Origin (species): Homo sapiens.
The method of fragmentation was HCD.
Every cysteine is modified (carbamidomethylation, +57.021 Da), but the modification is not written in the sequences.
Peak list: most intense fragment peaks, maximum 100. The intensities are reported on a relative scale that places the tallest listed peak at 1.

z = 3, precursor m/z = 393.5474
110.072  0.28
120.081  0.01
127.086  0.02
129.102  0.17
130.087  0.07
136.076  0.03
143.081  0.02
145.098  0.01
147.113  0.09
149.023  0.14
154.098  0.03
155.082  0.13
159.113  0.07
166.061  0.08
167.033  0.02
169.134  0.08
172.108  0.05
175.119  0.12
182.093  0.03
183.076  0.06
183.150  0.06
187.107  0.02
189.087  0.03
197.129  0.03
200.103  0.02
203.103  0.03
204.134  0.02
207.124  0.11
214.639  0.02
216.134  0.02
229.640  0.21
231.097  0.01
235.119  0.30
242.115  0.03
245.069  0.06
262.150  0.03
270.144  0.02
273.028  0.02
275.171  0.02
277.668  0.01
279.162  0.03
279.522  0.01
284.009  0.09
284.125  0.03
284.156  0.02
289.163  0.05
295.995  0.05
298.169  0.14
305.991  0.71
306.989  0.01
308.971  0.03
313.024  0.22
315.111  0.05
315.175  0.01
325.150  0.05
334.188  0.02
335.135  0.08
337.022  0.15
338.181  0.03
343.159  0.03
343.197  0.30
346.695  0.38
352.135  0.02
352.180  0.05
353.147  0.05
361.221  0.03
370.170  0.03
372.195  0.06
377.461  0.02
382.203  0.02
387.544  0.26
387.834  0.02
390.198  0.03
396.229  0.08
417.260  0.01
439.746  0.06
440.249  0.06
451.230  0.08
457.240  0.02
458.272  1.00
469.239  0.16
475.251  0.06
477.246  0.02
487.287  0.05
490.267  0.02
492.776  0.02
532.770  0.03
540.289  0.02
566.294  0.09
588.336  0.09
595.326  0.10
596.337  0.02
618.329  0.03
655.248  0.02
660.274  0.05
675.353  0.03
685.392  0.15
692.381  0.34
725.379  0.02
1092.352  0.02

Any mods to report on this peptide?
None.

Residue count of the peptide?
Number of residues: 11.

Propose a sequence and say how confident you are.
QATSVPHPVSR
Confidence in the match: firm, 99%

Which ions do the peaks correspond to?
110.072 is immonium H | 159.113 is int. SV-CO | 169.134 is int. VP-CO | 172.108 is a2+ | 175.119 is y1+ | 182.093 is b2-H2O+ | 183.076 is b2-NH3+ | 187.107 is int. SV | 189.087 is int. TS | 197.129 is int. VP | 200.103 is b2+ | 207.124 is int. PH-CO | 229.640 is y4++ | 235.119 is int. PH | 262.150 is y2+ | 284.125 is b3-NH3+ | 289.163 is y5-H2O++ | 298.169 is y5++ | 334.188 is int. VPH | 338.181 is y6-NH3++ | 346.695 is y6++ | 352.180 is b7-H2O++ | 361.221 is y3+ | 370.170 is b4-H2O+ | 387.544 is precursor-H2O+++ | 396.229 is y7++ | 439.746 is y8++ | 440.249 is y8++ M+1 | 458.272 is y4+ | 469.239 is b5-H2O+ | 490.267 is y9++ | 566.294 is b6-H2O+ | 595.326 is y5+ | 675.353 is y6-NH3+ | 692.381 is y6+

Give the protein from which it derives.
Aurora kinase A (AURKA, O14965), residues 80 to 90.